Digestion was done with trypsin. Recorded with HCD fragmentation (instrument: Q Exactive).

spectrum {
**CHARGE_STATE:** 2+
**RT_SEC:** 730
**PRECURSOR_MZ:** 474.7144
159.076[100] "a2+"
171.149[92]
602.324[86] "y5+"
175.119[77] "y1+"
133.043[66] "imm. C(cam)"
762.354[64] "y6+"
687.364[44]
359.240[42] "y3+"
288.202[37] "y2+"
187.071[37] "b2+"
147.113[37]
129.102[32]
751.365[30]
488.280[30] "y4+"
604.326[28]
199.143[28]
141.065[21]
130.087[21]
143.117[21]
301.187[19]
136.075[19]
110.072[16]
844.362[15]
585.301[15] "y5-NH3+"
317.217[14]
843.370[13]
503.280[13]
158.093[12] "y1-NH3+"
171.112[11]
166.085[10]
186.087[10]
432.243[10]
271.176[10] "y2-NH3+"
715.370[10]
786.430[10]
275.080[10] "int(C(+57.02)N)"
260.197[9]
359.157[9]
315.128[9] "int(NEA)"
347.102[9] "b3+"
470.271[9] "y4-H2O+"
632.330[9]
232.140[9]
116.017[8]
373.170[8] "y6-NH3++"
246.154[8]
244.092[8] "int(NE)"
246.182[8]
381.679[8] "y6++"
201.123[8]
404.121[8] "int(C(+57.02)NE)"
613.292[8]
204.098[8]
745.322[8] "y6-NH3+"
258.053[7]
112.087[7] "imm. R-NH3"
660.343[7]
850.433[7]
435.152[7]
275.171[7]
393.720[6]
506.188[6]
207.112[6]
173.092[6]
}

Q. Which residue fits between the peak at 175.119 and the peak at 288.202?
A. The gap comes to 113.083. The residue that fits is leucine or isoleucine (L/I), residue mass 113.084.

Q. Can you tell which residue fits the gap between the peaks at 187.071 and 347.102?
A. Observed 160.031, residue mass 160.031, matched to cysteine (C) with carbamidomethylation.

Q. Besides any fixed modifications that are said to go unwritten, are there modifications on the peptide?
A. Yep: carbamidomethylation on C3.

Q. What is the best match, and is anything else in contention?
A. {"DAC(+57.02)NEALR": "99%"}

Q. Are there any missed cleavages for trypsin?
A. Count: 0.

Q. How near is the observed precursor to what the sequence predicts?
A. Taking 474.7138 as the calculated m/z, the error equals +1.2 ppm.

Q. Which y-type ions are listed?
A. y1, y2, y3, y4, y5 and y6.

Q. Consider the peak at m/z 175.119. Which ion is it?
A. m/z 175.119 is y1+: the last residue (R), charge 1+.